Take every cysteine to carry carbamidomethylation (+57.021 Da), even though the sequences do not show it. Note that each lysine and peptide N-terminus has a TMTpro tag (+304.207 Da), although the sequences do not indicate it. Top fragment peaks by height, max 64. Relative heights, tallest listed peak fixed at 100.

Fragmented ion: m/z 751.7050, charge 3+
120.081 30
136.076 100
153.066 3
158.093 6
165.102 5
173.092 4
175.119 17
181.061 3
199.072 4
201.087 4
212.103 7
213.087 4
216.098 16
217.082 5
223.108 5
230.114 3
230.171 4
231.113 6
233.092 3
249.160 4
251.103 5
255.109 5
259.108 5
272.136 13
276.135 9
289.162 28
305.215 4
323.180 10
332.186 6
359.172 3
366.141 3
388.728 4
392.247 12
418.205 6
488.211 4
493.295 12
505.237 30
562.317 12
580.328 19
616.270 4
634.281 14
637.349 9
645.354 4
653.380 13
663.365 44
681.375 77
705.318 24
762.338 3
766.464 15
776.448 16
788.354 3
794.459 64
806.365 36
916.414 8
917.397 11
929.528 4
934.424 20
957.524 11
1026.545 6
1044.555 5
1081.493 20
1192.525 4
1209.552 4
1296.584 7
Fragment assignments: F immonium 120.081 | Y immonium 136.076 | y1-NH3 158.093 | int TA 173.092 | y1 175.119 | int ES-H2O 199.072 | int AE 201.087 | int QT-H2O 212.103 | int SQ 216.098 | int ES 217.082 | int YS-CO 223.108 | int QT 230.114 | int YS-H2O 233.092 | int YS 251.103 | y2-NH3 272.136 | int QF 276.135 | y2 289.162 | whole tag 305.215 | b1 392.247 | y3 418.205 | y4-NH3 488.211 | b2 493.295 | y4 505.237 | b3-H2O 562.317 | b3 580.328 | y5-H2O 616.270 | y5 634.281 | a4 653.380 | b4-H2O 663.365 | b4 681.375 | y6 705.318 | a5 766.464 | b5-H2O 776.448 | y7-H2O 788.354 | b5 794.459 | y7 806.365 | y8-H2O 916.414 | y8-NH3 917.397 | a6 929.528 | y8 934.424 | b6 957.524 | b7-H2O 1026.545 | b7 1044.555 | y9 1081.493 | y10-NH3 1192.525 | y10 1209.552 | y11 1296.584
Peptide: STSTLYSQFQTAESENR
Confidence: confident
Could also be: nothing close
Mods: only the fixed ones | Chemical formula: C89[13C]7H150N24[15N]2O36 | Theoretical neutral mass: 2252.0882 Da | Precursor error: +2.2 ppm | Share of listed intensity explained: 90% | Observed mass: 2252.093 Da

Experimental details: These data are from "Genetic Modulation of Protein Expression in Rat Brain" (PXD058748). The sample is from Rattus norvegicus. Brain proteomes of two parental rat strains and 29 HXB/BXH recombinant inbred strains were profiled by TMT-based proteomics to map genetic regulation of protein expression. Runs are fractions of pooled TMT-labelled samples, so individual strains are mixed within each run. Sample conditions: material: whole brain. The protease here was trypsin. The peptide ions were fragmented by HCD; the mass spectrometer was Orbitrap Fusion.